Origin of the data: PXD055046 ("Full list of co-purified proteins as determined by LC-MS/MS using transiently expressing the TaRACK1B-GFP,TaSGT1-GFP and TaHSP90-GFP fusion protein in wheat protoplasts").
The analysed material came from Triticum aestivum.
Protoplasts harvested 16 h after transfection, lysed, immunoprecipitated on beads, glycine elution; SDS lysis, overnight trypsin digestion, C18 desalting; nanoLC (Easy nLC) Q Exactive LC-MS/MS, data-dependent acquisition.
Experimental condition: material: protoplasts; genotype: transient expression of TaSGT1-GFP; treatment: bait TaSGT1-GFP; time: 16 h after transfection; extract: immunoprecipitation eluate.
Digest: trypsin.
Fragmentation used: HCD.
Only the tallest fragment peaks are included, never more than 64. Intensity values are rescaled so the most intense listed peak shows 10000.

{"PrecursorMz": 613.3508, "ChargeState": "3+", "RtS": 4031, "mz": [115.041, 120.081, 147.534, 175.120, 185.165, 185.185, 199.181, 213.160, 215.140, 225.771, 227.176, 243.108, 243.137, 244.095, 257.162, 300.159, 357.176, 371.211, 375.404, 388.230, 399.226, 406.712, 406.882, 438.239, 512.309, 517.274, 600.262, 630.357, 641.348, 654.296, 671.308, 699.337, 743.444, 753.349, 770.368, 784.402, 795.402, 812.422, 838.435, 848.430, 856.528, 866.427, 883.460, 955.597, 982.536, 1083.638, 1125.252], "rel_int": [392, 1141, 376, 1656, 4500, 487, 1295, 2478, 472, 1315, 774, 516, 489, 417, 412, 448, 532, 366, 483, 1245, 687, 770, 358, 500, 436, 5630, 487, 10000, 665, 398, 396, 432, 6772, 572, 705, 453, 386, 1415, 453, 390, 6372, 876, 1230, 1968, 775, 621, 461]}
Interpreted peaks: 175.120 is y1 | 185.165 is a2 | 199.181 is internal LL-28 | 213.160 is b2 | 215.140 is internal LE-28 | 227.176 is internal LL | 243.108 is internal NGA | 243.137 is internal LE | 244.095 is internal EN | 257.162 is y2-17 | 300.159 is internal ADL | 357.176 is internal LEN | 388.230 is y3 | 399.226 is b4 | 512.309 is b5 | 517.274 is y4 | 630.357 is y5 | 641.348 is b6 | 743.444 is y6 | 795.402 is b8-17 | 812.422 is b8 | 856.528 is y7 | 866.427 is b9-17 | 883.460 is b9 | 955.597 is y8 | 982.536 is b10 | 1083.638 is y10
Possible identities:
1. LVADLENGAVLLLENVR - almost certain, 99%
Calculated monoisotopic mass: 1837.0309 Da